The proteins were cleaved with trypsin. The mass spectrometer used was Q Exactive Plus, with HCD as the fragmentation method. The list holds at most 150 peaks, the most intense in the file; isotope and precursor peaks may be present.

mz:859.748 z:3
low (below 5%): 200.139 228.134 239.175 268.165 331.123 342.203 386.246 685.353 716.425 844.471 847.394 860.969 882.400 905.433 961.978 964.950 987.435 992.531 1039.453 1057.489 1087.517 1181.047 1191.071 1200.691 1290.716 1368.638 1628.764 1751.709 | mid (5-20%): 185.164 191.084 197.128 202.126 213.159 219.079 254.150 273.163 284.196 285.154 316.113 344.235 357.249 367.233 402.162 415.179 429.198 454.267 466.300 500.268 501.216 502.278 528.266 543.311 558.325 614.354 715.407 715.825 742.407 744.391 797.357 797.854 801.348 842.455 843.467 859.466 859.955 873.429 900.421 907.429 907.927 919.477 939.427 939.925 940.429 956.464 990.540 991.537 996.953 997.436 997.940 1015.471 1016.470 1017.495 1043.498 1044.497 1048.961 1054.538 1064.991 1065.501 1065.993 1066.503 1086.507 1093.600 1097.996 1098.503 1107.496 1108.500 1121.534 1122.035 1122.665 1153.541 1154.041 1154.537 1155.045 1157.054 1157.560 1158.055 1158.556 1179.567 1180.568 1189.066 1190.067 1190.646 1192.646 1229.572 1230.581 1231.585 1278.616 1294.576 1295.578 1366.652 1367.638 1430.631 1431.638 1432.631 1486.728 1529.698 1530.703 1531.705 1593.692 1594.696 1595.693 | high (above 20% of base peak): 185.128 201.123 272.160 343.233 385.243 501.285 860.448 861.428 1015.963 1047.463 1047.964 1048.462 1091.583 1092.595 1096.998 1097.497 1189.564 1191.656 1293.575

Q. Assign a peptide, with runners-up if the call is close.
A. TVALVTDNAVYHWSM[Oxidation]EGESQPVK
Assignment confidence: very high

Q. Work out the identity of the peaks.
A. 185.13: internal-AL, 185.16: internal-LV-CO, 197.13: internal-PV, 201.12: b(2), 202.13: b(2) 13C, 213.16: internal-LV, 254.15: b(3)-H2O, 272.16: b(3), 273.16: b(3) 13C, 284.20: internal-VAL, 285.15: internal-NAV, 316.11: internal-EGE, 331.12: internal-TDN, 343.23: y(3), 344.24: y(3) 13C, 357.25: a(4), 367.23: b(4)-H2O, 385.24: b(4), 386.25: b(4) 13C, 402.16: internal-TDNA, 454.27: y(4)-NH3, 466.30: b(5)-H2O, 558.33: y(5), 715.83: y(12)^2, 744.39: y(7), 797.36: y(13)^2, 797.85: y(13)^2 13C, 873.43: y(8), 882.40: y(15)^2, 907.43: y(16)-CH4SO^2, 907.93: y(16)-CH4SO^2 13C, 939.43: y(16)^2, 939.93: y(16)^2 13C, 940.43: y(16)^2 13C2, 956.46: y(9)-CH4SO, 1015.47: y(18)-CH4SO^2, 1015.96: y(18)-CH4SO^2 13C, 1016.47: y(18)-CH4SO^2 13C2, 1043.50: y(10)-CH4SO, 1044.50: y(10)-CH4SO 13C, 1047.46: y(18)^2, 1047.96: y(18)^2 13C, 1048.46: y(18)^2 13C2, 1048.96: y(18)^2 13C3, 1064.99: y(19)-CH4SO^2, 1065.50: y(19)-CH4SO^2 13C, 1097.00: y(19)^2, 1097.50: y(19)^2 13C, 1098.00: y(19)^2 13C2, 1098.50: y(19)^2 13C3, 1107.50: y(10), 1108.50: y(10) 13C, 1121.53: y(20)-CH4SO^2, 1122.04: y(20)-CH4SO^2 13C, 1153.54: y(20)^2, 1154.04: y(20)^2 13C, 1154.54: y(20)^2 13C2, 1155.05: y(20)^2 13C3, 1157.05: y(21)-CH4SO^2, 1157.56: y(21)-CH4SO^2 13C, 1158.06: y(21)-CH4SO^2 13C2, 1158.56: y(21)-CH4SO^2 13C3, 1189.07: y(21)^2, 1189.56: y(21)^2 13C, 1190.07: y(21)^2 13C2, 1229.57: y(11)-CH4SO, 1230.58: y(11)-CH4SO 13C, 1231.59: y(11)-CH4SO 13C2, 1293.58: y(11), 1294.58: y(11) 13C, 1295.58: y(11) 13C2, 1430.63: y(12), 1431.64: y(12) 13C, 1432.63: y(12) 13C2, 1529.70: y(13)-CH4SO, 1530.70: y(13)-CH4SO 13C, 1531.71: y(13)-CH4SO 13C2, 1593.69: y(13), 1594.70: y(13) 13C, 1595.69: y(13) 13C2, 1628.76: y(14)-CH4SO

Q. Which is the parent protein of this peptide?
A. Clathrin heavy chain 1 (Cltc, Q68FD5), residues 118 to 140 (not unique: other genes encoding it, 1).

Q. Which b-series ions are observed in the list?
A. b2, b3 and b4.